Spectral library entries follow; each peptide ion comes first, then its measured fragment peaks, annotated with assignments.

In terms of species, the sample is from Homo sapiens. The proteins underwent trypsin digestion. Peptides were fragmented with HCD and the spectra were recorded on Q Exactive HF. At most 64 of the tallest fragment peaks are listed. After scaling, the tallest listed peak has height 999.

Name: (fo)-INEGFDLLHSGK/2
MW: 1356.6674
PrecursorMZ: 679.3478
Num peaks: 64
102.056 66 E immonium
110.072 91 H immonium
114.092 84 a1
120.082 650 F immonium
129.103 124 y1-H2O
134.082 52
136.076 89
142.087 55 b1
143.118 81
147.114 91 y1
169.134 56
175.121 151
185.166 59
197.130 74
204.136 52 y2
213.089 69
219.151 58
233.166 725
244.094 57
256.130 185 b2
261.161 827
270.110 109
277.128 53
291.169 122 y3
315.133 77
355.198 61
368.154 69
381.212 57
383.200 62
385.174 92 b3
386.173 56
412.221 167
428.226 172 y4
440.221 87
442.197 58 b4
455.194 70
471.252 144
480.280 53
511.287 70
541.305 77 y5
542.283 81
559.305 999
638.352 145
654.390 53 y6
670.844 50
672.384 74
686.876 87
700.365 51
729.411 387
735.407 88
769.425 100 y7
770.410 69
810.489 174
844.450 102
845.437 65
881.531 89
916.490 62 y8
941.495 357
967.517 53
973.504 149 y9
980.570 66
998.517 712
1097.593 267
1098.575 155
Match confidence: highly likely, 85%

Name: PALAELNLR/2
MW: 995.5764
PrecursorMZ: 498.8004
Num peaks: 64
70.066 999 P immonium
72.082 154
74.061 46
79.487 17
84.045 28 E-H2O immonium
84.081 30
86.097 474 L/I immonium
92.051 14
101.072 16
102.056 24 E immonium
110.072 33
112.088 15 R-NH3 immonium
115.088 15
120.082 63
129.103 54
136.076 46
141.103 477 a2
143.119 43
147.114 22
156.077 20
157.134 50 internal AL-CO
158.094 22 y1-NH3
169.098 693 b2
169.127 22
175.120 125 y1
185.130 53 internal AL
185.166 24
187.146 14
197.129 20
199.183 15
200.140 20 internal LN-CO
201.126 33
228.136 29 internal LN
240.136 16
253.132 15
271.177 26 y2-NH3
282.182 130 b3
288.205 26 y2
314.170 22 internal LAE
325.223 15 a4
338.184 107
339.705 14
353.223 28 b4
367.222 13
368.198 14
369.190 30
385.217 31 y3-NH3
402.250 35 y3
441.741 14
453.209 20
481.273 23
482.271 53
515.333 125 y4
552.276 23
595.354 29 b6
644.375 153 y5
651.348 28
652.361 15
678.393 28
715.414 342 y6
734.399 14
828.498 326 y7
830.512 14
899.535 233 y8
Match confidence: almost certain, 99%

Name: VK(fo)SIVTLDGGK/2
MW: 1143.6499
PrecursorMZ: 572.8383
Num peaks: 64
84.045 176
84.082 270 K-NH3 immonium
86.097 999 L/I immonium
87.056 44
88.040 43 D immonium
101.072 123
102.056 155
110.072 226
112.076 326
117.103 202
120.082 390
129.103 307 y1-H2O
130.087 106 y1-NH3
136.076 328
143.118 181
144.081 39
147.114 173 y1
155.082 47
169.134 47
173.130 89
175.120 238
183.114 67
183.149 43
185.095 75
185.164 85
187.145 40
197.130 68
199.108 51
200.141 109
201.123 167
204.135 51 y2
211.146 47
213.090 60
215.141 65
226.118 42
227.106 50
228.132 45
232.142 279
256.166 350 b2
261.158 163 y3
272.172 64
301.529 45
325.187 91 b3-H2O
326.178 43 b3-NH3
343.204 100 b3
347.169 140
369.230 111
370.229 50
376.181 108 y4
405.233 45
422.194 43
438.266 45 b4-H2O
474.255 40
489.273 81 y5
555.324 44
556.298 47
590.319 223 y6
595.317 95
668.383 47
689.386 204 y7
802.451 120
817.446 45
889.501 372 y9
1045.592 66 y10
Match confidence: highly likely, 85%